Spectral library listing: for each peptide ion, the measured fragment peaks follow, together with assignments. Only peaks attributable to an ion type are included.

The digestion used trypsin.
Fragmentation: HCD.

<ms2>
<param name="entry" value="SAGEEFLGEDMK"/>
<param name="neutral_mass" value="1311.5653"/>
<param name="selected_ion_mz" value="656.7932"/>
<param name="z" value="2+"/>
<mz_values>141.066 147.113 159.077 216.098 278.154 302.100 316.114 345.143 393.182 522.227 579.247 692.329 839.389 950.434 968.435 1097.497 1154.508</mz_values>
<intensity_values>217 440 930 525 526 159 201 149 277 185 1000 659 658 193 656 174 695</intensity_values>
<ann>"b2-H2O" "y1" "b2" "b3" "y2" "int. GED" "int. GEE" "b4" "y3" "y4" "y5" "y6" "y7" "y8-H2O" "y8" "y9" "y10"</ann>
</ms2>
Assignment confidence: 0.99